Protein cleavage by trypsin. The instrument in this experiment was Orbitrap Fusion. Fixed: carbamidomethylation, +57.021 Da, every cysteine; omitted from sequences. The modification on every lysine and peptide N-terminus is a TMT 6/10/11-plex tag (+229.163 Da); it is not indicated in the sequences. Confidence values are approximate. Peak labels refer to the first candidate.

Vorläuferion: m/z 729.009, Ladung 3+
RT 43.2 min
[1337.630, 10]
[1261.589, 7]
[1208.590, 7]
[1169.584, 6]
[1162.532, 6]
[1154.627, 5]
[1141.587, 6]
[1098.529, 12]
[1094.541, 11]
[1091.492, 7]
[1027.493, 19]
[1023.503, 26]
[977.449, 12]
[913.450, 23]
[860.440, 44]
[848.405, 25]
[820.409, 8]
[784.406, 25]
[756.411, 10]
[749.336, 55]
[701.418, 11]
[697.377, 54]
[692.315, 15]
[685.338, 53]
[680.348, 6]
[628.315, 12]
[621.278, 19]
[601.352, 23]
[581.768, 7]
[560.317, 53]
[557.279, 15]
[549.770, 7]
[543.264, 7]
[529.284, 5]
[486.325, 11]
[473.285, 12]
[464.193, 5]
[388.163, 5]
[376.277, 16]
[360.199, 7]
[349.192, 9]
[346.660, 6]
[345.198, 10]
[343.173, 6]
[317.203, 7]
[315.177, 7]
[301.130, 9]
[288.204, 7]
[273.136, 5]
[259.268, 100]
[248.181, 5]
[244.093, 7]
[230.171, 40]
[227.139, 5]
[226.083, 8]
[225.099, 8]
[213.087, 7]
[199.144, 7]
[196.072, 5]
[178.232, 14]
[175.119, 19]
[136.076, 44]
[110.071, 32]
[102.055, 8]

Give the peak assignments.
{"y1+ +R": 175.119, "y3+ +AN": 360.199, "y4+ +I": 473.285, "y5+ +S": 560.317, "y6+ +H": 697.377, "y6++": 349.192, "y7+ +Y": 860.440, "y8+ +Y": 1023.503, "y9+ +A": 1094.541, "y10+ +N": 1208.590, "y11+ +E": 1337.630, "b1+ +D": 345.198, "b3+ +M[+15.9949]E": 621.278, "b4+ +A": 692.315, "b5+ +G": 749.336, "b6+ +V": 848.405, "b7+ +E": 977.449, "b8+ +N": 1091.492, "b9+ +A": 1162.532, "y3-NH3+": 343.173, "y6-NH3+": 680.348, "b3-CH4SO+": 557.279, "b4-CH4SO+": 628.315, "b5-CH4SO+": 685.338, "b6-CH4SO+": 784.406, "b7-CH4SO+": 913.450, "b8-CH4SO+": 1027.493, "b9-CH4SO+": 1098.529, "b10-CH4SO+": 1261.589, "a1+": 317.203, "a6+": 820.409, "int. HS": 225.099, "int. EN-H2O": 226.083, "int. EN": 244.093, "int. YH-CO": 273.136, "int. YH": 301.130, "int. YHS": 388.163, "int. YYH": 464.193, "immonium E": 102.055, "immonium H": 110.071, "immonium Y": 136.076, "tag ion": 230.171}

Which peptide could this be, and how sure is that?
#1 DM[+15.9949]EAGVENAYYHSIANR - very high

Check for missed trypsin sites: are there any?
The peptide contains none.